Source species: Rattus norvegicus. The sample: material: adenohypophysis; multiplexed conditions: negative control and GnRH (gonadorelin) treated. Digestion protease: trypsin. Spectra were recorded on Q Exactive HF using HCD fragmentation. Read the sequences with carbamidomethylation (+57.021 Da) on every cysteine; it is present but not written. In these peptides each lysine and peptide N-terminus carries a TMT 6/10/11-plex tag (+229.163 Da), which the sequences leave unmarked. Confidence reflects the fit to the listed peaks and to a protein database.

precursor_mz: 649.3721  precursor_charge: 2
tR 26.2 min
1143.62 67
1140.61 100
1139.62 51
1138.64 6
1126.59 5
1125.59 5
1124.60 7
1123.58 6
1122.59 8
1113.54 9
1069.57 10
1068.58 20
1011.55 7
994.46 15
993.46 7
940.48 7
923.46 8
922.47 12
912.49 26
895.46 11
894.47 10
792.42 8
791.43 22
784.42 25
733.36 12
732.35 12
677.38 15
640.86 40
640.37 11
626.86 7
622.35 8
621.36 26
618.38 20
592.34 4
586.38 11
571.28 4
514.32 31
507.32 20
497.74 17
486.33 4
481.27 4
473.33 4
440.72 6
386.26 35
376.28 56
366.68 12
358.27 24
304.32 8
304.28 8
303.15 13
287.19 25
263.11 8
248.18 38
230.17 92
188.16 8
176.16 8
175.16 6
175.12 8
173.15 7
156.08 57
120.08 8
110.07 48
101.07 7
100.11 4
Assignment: GVQYNMK 99%
PTMs: only the fixed ones
Precursor error: +2.4 ppm
Share of listed intensity explained: 42%
Backbone bonds with an ion: 6 of 6
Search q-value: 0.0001
From protein: Rab-like protein 6 (Rabl6, A6JT87)
Location: 39-45
Taxon: Rattus norvegicus
Precursor neutral mass: 1296.730 Da
Ion assignments:
101.07: immonium Q
230.17: cleaved tag
287.19: b(1)
358.27: a(2)
376.28: y(1)
386.26: b(2)
507.32: y(2)
514.32: b(3)
621.36: y(3)
640.37: prec-H2O(2+)
640.86: prec-NH3(2+)
677.38: b(4)
784.42: y(4)
791.43: b(5)
894.47: a(6)
895.46: y(5)-NH3
912.49: y(5)
922.47: b(6)
1011.55: y(6)